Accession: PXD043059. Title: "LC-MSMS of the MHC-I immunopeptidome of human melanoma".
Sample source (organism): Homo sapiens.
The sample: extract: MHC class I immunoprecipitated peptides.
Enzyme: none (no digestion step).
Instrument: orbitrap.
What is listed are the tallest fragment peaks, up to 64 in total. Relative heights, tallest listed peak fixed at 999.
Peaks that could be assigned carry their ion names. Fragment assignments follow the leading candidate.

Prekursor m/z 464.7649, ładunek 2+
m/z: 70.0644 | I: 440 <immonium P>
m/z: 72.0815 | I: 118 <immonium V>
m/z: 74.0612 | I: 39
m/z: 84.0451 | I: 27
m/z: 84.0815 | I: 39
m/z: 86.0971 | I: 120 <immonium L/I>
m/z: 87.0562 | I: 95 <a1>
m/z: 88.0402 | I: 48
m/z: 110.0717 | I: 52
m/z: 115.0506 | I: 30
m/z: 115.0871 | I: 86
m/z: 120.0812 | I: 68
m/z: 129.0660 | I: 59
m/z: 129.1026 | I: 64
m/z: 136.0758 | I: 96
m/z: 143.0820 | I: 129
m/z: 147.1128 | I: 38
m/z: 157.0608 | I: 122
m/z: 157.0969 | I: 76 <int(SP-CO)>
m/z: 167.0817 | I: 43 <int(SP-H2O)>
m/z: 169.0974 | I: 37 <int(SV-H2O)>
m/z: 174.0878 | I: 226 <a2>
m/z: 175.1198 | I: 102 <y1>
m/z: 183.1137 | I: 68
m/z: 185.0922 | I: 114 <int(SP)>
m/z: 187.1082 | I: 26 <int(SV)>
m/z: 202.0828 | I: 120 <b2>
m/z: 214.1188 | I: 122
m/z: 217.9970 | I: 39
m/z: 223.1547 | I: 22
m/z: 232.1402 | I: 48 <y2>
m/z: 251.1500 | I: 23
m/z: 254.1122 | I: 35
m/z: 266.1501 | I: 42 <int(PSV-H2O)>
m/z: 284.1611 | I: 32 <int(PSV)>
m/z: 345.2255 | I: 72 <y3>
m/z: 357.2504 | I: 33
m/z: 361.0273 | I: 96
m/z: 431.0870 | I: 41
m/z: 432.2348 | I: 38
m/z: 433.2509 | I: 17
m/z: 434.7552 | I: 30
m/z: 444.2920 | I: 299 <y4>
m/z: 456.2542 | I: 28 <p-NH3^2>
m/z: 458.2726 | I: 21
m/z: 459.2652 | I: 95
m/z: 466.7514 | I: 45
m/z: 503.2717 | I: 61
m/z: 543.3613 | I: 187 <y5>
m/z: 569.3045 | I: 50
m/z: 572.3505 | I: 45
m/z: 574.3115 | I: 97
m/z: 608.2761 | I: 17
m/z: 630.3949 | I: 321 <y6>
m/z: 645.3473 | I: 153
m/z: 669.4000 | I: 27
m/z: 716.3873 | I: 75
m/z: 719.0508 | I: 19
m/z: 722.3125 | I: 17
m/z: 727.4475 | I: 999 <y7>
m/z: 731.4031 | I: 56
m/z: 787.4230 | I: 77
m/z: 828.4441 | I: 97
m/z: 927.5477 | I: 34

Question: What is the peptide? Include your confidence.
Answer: NSPSVVIGR (very high, 99%)